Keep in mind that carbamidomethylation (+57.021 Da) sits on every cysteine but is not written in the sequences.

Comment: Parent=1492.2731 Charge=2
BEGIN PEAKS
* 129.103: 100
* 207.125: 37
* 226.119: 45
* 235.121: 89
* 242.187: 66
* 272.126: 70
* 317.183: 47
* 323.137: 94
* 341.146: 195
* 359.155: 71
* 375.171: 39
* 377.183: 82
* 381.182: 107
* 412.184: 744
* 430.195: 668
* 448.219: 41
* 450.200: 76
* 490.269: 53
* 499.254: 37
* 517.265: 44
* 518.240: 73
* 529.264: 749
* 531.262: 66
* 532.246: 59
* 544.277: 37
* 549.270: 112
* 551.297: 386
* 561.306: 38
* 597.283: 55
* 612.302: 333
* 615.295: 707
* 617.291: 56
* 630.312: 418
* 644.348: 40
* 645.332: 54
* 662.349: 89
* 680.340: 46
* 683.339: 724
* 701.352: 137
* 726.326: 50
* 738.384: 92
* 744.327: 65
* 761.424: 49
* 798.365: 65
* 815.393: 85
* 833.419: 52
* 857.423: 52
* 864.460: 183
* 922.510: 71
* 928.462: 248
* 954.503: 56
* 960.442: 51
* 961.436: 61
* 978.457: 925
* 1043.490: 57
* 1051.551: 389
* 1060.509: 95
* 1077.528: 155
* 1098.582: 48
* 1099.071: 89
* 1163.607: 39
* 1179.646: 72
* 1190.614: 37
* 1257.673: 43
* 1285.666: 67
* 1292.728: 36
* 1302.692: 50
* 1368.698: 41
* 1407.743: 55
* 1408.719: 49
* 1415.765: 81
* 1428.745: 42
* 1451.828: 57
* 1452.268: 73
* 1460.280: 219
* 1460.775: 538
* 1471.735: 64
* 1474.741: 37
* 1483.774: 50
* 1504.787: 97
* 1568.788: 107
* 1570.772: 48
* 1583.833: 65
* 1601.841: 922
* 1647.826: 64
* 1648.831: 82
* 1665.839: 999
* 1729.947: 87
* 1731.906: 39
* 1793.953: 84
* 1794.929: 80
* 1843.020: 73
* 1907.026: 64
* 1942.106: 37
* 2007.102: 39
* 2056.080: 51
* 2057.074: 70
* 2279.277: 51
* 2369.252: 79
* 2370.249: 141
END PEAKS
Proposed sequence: (ac)-AASSAVTANYVLKPPPFALDALEPHM(ox)SK
Match confidence: 99%
Modified residues: acetylation on the N-terminus and oxidation on M26 | Chemical formula: C135H211N33O41S | Error: +5.2 ppm | Backbone bonds with an ion: 19 of 27 | Order taken from the database: A1-S3, P16-L19, L22-E23, M26-K28
Assigned peaks: 381.18 is y3 | 518.24 is y4 | 615.30 is y5 | 857.42 is y7 | 928.46 is y8 | 1043.49 is y9 | 1471.74 is y13 | 1568.79 is y14 | 1665.84 is y15 | 833.42 is y15 2+ | 1793.95 is y16 | 1907.03 is y17 | 272.13 is b3 | 359.16 is b4 | 430.20 is b5 | 529.26 is b6 | 630.31 is b7 | 701.35 is b8 | 815.39 is b9 | 978.46 is b10 | 1077.53 is b11 | 1190.61 is b12 | 1415.77 is b14 | 2056.08 is b20 | 2369.25 is b23 | 129.10 is y1-H2O | 317.18 is y3-CH4SO | 551.30 is y5-CH4SO | 597.28 is y5-H2O | 680.34 is y6-CH4SO | 726.33 is y6-H2O | 864.46 is y8-CH4SO | 1163.61 is y11-CH4SO | 1407.74 is y13-CH4SO | 1504.79 is y14-CH4SO | 1601.84 is y15-CH4SO | 1647.83 is y15-H2O | 1729.95 is y16-CH4SO | 1843.02 is y17-CH4SO | 341.15 is b4-H2O | 412.18 is b5-H2O | 612.30 is b7-H2O | 683.34 is b8-H2O | 798.37 is b9-NH3 | 960.44 is b10-H2O | 961.44 is b10-NH3 | 1060.51 is b11-NH3 | 1460.28 is precursor-CH4SO 2+ | 1483.77 is precursor-NH3 2+ | 207.13 is int PH-CO | 235.12 is int PH | 242.19 is int LK | 377.18 is int NYV | 448.22 is int ANYV | 450.20 is int TANY | 490.27 is int NYVL | 544.28 is int PFALD | 1460.78 is precursor-CH4SO 2+ 13C | 1648.83 is y15-H2O 13C | 2057.07 is b20 13C | 2370.25 is b23 13C

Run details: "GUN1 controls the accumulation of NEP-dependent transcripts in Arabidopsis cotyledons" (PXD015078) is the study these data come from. The sample was prepared from Arabidopsis thaliana. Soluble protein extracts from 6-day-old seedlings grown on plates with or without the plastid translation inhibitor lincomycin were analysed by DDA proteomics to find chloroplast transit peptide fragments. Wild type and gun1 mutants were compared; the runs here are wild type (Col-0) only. The sample: strain: Col-0; genotype: wild type; material: seedlings (cotyledons); treatment: none (no lincomycin); time: 6 days after sowing; extract: soluble protein fraction. The sample was digested using trypsin. These spectra were measured on Q Exactive.